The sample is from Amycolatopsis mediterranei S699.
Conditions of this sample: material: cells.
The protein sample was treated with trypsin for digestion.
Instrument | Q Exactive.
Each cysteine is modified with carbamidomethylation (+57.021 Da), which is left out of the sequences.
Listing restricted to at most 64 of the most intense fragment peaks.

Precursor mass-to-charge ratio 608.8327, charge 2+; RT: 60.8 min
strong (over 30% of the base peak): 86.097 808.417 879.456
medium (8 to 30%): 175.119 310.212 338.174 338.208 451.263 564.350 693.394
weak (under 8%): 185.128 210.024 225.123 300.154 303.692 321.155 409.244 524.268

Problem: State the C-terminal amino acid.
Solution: That is arginine (R).

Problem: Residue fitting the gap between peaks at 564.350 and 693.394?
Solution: It works out to 129.044, which fits glutamate (E) (residue mass 129.043).

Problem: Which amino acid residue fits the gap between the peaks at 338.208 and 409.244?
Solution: A residue mass of 71.037, that of alanine (A), matches the observed gap of 71.036.

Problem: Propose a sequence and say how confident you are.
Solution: [Gln->pyro-Glu]-QLIADELLYR [confident, 99%]

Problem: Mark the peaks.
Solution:
86.097	immonium L/I
879.456	y7
808.417	y6
564.350	y4
693.394	y5
338.208	b3
175.119	y1
451.263	y3
310.212	a3
300.154	internal IAD
409.244	b4
524.268	b5
225.123	b2
321.155	y2-NH3
185.128	internal IA

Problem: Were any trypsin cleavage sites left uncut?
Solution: There are none.

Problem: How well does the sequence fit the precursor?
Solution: The calculated m/z is 608.8322, so the error is +0.7 ppm.

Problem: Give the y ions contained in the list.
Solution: y1, y3, y4, y5, y6 and y7.